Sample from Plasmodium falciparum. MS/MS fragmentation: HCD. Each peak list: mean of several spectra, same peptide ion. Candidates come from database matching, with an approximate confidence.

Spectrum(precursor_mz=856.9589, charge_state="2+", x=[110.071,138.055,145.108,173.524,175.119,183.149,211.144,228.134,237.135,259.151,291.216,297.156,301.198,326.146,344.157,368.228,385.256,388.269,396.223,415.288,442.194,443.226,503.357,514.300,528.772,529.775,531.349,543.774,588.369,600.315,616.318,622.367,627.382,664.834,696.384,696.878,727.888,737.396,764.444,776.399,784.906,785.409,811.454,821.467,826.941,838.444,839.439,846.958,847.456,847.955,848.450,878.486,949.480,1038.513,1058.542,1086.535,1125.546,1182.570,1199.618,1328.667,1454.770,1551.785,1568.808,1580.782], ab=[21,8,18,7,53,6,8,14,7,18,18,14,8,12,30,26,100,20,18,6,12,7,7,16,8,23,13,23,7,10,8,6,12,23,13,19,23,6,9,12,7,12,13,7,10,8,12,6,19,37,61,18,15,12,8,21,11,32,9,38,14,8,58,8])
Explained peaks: 175.119 -> y1 | 385.256 -> y3 | 514.300 -> y4 | 627.382 -> y5 | 764.444 -> y6 | 821.467 -> y7 | 878.486 -> y8 | 1038.513 -> y9 | 1125.546 -> y10 | 1182.570 -> y11 | 1454.770 -> y12 | 727.888 -> y12^2 | 259.151 -> b1 | 531.349 -> b2 | 588.369 -> b3 | 949.480 -> b7 | 1086.535 -> b8 | 543.774 -> b8^2 | 1199.618 -> b9 | 600.315 -> b9^2 | 1328.667 -> b10 | 664.834 -> b10^2 | 368.228 -> y3-NH3 | 503.357 -> a2 | 1058.542 -> a8 | 847.955 -> prec-H2O^2 | 848.450 -> prec-NH3^2 | 183.149 -> internal PL-CO | 211.144 -> internal PL | 110.071 -> imm. H | 145.108 -> intact tag
What it could be:
- [+144.1021]-NK[+144.1021]GSC[+57.0215]GGHLEPLR	very strong
Elemental formula: C66[13C]6H121N23[15N]2O21S
Backbone bonds with an ion: 11 of 12
Residues the ladder does not order: P11-L12